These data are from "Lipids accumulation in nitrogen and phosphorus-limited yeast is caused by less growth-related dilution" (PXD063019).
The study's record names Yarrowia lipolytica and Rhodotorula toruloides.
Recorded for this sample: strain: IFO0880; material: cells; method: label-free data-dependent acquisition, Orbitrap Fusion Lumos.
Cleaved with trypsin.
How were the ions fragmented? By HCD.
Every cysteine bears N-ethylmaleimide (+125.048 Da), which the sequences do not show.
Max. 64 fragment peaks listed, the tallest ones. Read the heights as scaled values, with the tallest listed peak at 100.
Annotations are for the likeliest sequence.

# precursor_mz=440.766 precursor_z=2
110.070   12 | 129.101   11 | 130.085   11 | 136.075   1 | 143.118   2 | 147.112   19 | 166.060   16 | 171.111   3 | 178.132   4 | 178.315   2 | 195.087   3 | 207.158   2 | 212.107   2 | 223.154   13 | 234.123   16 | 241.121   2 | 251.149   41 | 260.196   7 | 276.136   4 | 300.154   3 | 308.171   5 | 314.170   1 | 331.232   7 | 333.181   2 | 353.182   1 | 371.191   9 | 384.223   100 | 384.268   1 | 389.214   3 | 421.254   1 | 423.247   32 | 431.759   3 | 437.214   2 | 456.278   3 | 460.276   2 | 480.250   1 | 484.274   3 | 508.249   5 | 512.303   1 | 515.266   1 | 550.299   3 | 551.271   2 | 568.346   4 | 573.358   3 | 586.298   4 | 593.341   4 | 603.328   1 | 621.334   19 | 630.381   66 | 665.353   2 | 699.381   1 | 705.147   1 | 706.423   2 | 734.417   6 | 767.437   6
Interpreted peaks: 110.070: imm(H), 129.101: y1-H2O, 130.085: y1-NH3, 143.118: internal GL-CO, 147.112: y1, 171.111: internal GL, 195.087: internal HG, 223.154: a2, 251.149: b2, 260.196: y2, 300.154: internal GLE, 308.171: b3, 314.170: internal LEA, 331.232: y3, 371.191: internal GLEA, 384.223: y7++, 421.254: b4, 431.759: precursor-H2O++, 437.214: internal HGLE, 460.276: y4, 550.299: b5, 573.358: y5, 593.341: a6, 603.328: b6-H2O, 621.334: b6, 630.381: y6, 706.423: a7, 734.417: b7, 767.437: y7
Suggested sequence: LHGLEALK
Posterior probability: 99%
Intensity explained: 76%; Bonds covered: 7 of 7; Precursor neutral mass: 879.517 Da